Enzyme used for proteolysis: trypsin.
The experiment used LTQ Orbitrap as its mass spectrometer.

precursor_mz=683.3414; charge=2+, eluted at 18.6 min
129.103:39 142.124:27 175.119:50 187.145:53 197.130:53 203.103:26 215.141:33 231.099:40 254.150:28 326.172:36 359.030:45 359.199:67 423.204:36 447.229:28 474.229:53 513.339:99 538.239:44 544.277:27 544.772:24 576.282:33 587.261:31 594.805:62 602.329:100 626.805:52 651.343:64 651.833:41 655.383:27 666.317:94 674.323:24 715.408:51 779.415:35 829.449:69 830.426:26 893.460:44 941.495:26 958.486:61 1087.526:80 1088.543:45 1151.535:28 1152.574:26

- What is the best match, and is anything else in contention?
  LTEENIKDTM(ox)R
Probability correct: 0.99

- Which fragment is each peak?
  175.12 -> y1 | 187.15 -> a2 | 197.13 -> b2-H2O | 215.14 -> b2 | 326.17 -> b3-H2O | 423.20 -> y3 | 447.23 -> y7^2+ | 538.24 -> y4 | 544.28 -> y9-CH4SO^2+ | 576.28 -> y9^2+ | 587.26 -> b5 | 602.33 -> y5-CH4SO | 626.81 -> y10^2+ | 651.34 -> precursor-CH4SO^2+ | 666.32 -> y5 | 674.32 -> precursor-H2O^2+ | 779.42 -> y6 | 893.46 -> y7 | 1151.54 -> y9

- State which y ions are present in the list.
  y1, y3, y4, y5, y6, y7, y9 and y10.

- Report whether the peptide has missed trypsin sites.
  1 (after K7).

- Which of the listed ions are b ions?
  b2 and b5.

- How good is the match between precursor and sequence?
  Compared with the calculated m/z (683.3376), the error amounts to +5.6 ppm.